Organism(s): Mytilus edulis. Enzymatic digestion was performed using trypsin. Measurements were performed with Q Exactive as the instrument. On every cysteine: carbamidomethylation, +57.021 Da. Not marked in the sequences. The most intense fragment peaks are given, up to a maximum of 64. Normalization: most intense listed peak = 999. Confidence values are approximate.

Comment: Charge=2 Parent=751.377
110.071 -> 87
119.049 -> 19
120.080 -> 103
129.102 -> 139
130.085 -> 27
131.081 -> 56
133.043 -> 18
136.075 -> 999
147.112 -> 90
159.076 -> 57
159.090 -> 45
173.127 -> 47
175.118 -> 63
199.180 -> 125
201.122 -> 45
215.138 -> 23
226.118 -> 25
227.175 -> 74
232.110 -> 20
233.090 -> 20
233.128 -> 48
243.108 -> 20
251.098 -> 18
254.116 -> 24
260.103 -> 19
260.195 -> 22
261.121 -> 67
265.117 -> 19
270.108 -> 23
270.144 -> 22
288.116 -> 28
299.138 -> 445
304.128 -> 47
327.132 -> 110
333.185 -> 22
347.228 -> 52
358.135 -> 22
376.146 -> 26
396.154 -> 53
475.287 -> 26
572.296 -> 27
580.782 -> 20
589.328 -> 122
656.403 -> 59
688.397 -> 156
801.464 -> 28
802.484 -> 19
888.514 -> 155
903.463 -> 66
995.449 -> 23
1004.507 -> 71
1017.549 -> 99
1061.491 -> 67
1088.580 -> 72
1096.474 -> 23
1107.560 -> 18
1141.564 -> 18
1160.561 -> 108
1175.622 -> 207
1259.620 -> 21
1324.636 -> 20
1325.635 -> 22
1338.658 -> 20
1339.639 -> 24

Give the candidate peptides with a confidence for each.
YYSAESIVNQSLK
Posterior probability: 99%

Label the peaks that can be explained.
129.102 → y(1)-18
130.085 → y(1)-17
131.081 → SA-28 internal
136.075 → immonium Y
147.112 → y(1)
159.076 → SA internal
173.127 → SI-28 internal
201.122 → SI internal
243.108 → NQ internal
260.195 → y(2)
270.108 → SAE-18 internal
288.116 → SAE internal
299.138 → a(2)
327.132 → b(2)
347.228 → y(3)
396.154 → b(3)-18
475.287 → y(4)
572.296 → y(5)-17
589.328 → y(5)
688.397 → y(6)
888.514 → y(8)
1017.549 → y(9)
1088.580 → y(10)
1175.622 → y(11)

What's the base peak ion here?
The peak at m/z 136.075 is immonium Y: the immonium ion of tyrosine.

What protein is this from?
Carboxylic ester hydrolase (MEDL_38489, A0A8S3SUS3), residues 388 to 400; it is shared, with other genes numbering 1.